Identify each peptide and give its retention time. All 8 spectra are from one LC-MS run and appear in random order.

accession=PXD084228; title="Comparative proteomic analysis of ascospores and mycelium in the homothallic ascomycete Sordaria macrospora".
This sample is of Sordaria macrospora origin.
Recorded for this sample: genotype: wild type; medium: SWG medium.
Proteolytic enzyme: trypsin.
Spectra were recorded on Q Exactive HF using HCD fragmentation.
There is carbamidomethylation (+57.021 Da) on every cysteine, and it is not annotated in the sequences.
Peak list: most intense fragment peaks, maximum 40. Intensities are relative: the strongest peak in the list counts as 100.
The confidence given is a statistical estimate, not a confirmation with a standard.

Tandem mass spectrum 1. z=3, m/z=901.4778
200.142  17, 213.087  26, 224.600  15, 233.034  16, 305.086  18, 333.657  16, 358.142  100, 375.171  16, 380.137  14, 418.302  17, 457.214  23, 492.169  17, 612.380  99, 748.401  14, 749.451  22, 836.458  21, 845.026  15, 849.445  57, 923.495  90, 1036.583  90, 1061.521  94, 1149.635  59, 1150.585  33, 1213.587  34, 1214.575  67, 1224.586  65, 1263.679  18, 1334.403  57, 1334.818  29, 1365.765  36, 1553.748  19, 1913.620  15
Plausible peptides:
#1 LRTETFTPDYISEIISSHPQLVR: 0.99
Fragment annotation: {"int. PD": 213.087, "y5": 612.380, "b6": 748.401, "y6": 749.451, "y7": 836.458, "b7": 849.445, "y8": 923.495, "y9": 1036.583, "b9": 1061.521, "b10": 1224.586, "y12": 1365.765, "b13": 1553.748}
Retention time: 63.3 min

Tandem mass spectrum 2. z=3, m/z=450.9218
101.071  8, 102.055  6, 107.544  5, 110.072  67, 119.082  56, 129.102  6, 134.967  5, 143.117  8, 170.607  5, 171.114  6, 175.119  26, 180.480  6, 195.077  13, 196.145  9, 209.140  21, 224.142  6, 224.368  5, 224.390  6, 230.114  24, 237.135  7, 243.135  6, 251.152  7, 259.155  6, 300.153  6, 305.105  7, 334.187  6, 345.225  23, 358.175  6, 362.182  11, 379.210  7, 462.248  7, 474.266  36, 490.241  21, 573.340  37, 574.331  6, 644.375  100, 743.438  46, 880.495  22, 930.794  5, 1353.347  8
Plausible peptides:
#1 TQQLHVAVEAVR: 0.99
Fragment annotation: {"Imm-Q": 101.071, "Imm-E": 102.055, "Imm-H": 110.072, "int. VA-CO": 143.117, "int. VA": 171.114, "y1": 175.119, "int. HV-CO": 209.140, "b2": 230.114, "int. HV": 237.135, "int. LH": 251.152, "int. AVE": 300.153, "y3": 345.225, "b3": 358.175, "int. QLH": 379.210, "y4": 474.266, "y5": 573.340, "y6": 644.375, "y7": 743.438, "y8": 880.495}
Retention time: 21.3 min

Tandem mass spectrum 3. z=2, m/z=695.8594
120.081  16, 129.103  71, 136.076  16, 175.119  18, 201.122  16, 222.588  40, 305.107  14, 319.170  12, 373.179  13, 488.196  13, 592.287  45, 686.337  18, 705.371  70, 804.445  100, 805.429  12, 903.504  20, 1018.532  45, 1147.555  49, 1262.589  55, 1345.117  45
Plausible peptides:
#1 KDEDVVICLSGR: 0.99
Fragment annotation: {"y1": 175.119, "int. LS": 201.122, "y3": 319.170, "b3": 373.179, "b4": 488.196, "y5": 592.287, "b6": 686.337, "y6": 705.371, "y7": 804.445, "y8": 903.504, "y9": 1018.532, "y10": 1147.555, "y11": 1262.589}
Retention time: 27.1 min

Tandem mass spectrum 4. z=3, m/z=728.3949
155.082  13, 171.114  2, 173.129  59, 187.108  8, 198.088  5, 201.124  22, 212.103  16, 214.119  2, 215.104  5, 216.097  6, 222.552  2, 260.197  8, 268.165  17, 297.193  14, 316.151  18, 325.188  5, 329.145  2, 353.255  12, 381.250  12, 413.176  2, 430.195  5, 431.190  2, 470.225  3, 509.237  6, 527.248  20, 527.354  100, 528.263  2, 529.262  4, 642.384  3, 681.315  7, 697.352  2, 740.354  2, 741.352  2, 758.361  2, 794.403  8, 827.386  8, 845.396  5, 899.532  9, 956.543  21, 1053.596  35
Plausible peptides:
#1 TVDVNTQSLATPGGISDPGLIK: 0.98
Fragment annotation: {"int. PG": 155.082, "int. GI": 171.114, "a2": 173.129, "int. VD-CO": 187.108, "int. NT-H2O": 198.088, "b2": 201.124, "int. PGG": 212.103, "int. VN": 214.119, "int. VD": 215.104, "int. NT": 216.097, "y2": 260.197, "int. PGL": 268.165, "b3": 316.151, "int. PGGI": 325.188, "int. DVN": 329.145, "int. PGLI": 381.250, "int. DVNT": 430.195, "int. NTQS": 431.190, "int. PGGISD": 527.248, "y5": 527.354, "b5": 529.262, "y6": 642.384, "b7-H2O": 740.354, "b7": 758.361, "b8-H2O": 827.386, "b8": 845.396, "y10": 956.543, "y11": 1053.596}
Retention time: 54.6 min

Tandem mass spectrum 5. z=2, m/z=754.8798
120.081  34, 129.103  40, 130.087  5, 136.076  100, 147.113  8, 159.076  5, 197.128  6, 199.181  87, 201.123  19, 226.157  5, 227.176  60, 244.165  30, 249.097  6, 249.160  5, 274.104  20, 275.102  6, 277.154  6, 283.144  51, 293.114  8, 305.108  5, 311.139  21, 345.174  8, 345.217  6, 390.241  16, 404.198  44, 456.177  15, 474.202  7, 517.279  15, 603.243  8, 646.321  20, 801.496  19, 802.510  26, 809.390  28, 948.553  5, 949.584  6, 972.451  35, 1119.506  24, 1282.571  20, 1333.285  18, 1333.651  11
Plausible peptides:
#1 LLYFYYEICPK: 0.99
Fragment annotation: {"Imm-F": 120.081, "y1-H2O": 129.103, "y1-NH3": 130.087, "Imm-Y": 136.076, "y1": 147.113, "a2": 199.181, "y2-H2O": 226.157, "b2": 227.176, "y2": 244.165, "int. LY-CO": 249.160, "int. YE-H2O": 275.102, "int. LY": 277.154, "int. YF-CO": 283.144, "int. YE": 293.114, "int. YF": 311.139, "b3": 390.241, "y3": 404.198, "int. YYE": 456.177, "int. YFY": 474.202, "y4": 517.279, "int. FYYE": 603.243, "y5": 646.321, "y6": 809.390, "y7": 972.451, "y8": 1119.506, "y9": 1282.571}
Retention time: 63.2 min

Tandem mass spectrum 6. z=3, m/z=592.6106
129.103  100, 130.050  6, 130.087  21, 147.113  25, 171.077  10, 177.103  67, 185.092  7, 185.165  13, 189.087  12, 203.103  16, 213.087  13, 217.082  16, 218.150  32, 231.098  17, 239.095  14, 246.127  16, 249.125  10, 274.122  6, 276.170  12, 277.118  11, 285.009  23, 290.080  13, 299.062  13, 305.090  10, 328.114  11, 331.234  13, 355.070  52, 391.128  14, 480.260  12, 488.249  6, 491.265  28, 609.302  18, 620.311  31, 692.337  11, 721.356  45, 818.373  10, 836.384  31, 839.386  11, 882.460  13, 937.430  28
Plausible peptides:
#1 GFKFETETDTECIAK: 0.99
Fragment annotation: {"y1-H2O": 129.103, "y1-NH3": 130.087, "y1": 147.113, "a2": 177.103, "int. TD-CO": 189.087, "int. ET-CO": 203.103, "int. ET-H2O": 213.087, "int. TD": 217.082, "y2": 218.150, "int. ET": 231.098, "int. CI-CO": 246.127, "int. FE-CO": 249.125, "int. CI": 274.122, "int. FK": 276.170, "int. FE": 277.118, "int. EC": 290.080, "y3": 331.234, "int. TEC": 391.128, "b4": 480.260, "y4": 491.265, "b5": 609.302, "y5": 620.311, "b6-H2O": 692.337, "y6": 721.356, "y7-H2O": 818.373, "y7": 836.384, "b7": 839.386, "y8": 937.430}
Retention time: 29.3 min

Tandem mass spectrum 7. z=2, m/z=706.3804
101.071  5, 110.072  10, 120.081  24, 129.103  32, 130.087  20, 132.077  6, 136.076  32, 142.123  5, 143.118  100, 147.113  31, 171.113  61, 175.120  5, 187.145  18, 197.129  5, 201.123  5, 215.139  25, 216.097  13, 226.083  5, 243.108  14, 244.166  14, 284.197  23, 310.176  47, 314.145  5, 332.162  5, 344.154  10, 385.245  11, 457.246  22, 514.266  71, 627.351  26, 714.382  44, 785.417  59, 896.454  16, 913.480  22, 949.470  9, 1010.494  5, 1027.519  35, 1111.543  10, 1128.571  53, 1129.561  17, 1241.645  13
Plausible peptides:
#1 GILTNQASIGFYK: 0.99
Fragment annotation: {"Imm-Q": 101.071, "Imm-F": 120.081, "y1-H2O": 129.103, "y1-NH3": 130.087, "Imm-Y": 136.076, "a2": 143.118, "y1": 147.113, "b2": 171.113, "int. LT-CO": 187.145, "int. LT-H2O": 197.129, "int. SI": 201.123, "int. LT": 215.139, "int. TN": 216.097, "int. NQ": 243.108, "b3": 284.197, "y2": 310.176, "int. NQA": 314.145, "int. TNQ": 344.154, "b4": 385.245, "y3": 457.246, "y4": 514.266, "b6": 627.351, "y6": 714.382, "b8": 785.417, "y8-NH3": 896.454, "y8": 913.480, "y9-NH3": 1010.494, "y9": 1027.519, "y10-NH3": 1111.543, "y10": 1128.571, "y11": 1241.645}
Retention time: 45.6 min

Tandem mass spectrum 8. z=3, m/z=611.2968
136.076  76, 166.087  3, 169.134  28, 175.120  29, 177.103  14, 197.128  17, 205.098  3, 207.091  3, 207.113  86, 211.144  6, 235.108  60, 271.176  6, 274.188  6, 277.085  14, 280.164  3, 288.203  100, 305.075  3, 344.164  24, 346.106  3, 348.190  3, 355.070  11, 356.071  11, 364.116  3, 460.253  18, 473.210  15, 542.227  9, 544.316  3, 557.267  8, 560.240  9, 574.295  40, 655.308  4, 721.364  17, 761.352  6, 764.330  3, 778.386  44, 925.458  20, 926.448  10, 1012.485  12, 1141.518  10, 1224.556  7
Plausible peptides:
#1 AYLPVM[Oxidation]ESFGFNGDLR: 0.99
Fragment annotation: {"Imm-Y": 136.076, "int. PV-CO": 169.134, "y1": 175.120, "int. FG-CO": 177.103, "int. PV": 197.128, "int. FG": 205.098, "a2": 207.113, "int. LP": 211.144, "b2": 235.108, "y2-NH3": 271.176, "int. M[Oxidation]E": 277.085, "y2": 288.203, "int. PVM[Oxidation]": 344.164, "int. M[Oxidation]ES-H2O": 346.106, "b3": 348.190, "int. M[Oxidation]ES": 364.116, "y4": 460.253, "int. PVM[Oxidation]E": 473.210, "b5": 544.316, "y5-NH3": 557.267, "int. PVM[Oxidation]ES": 560.240, "y5": 574.295, "y6": 721.364, "y7-NH3": 761.352, "y7": 778.386, "y8": 925.458, "y9": 1012.485, "y10": 1141.518}
Retention time: 61.3 min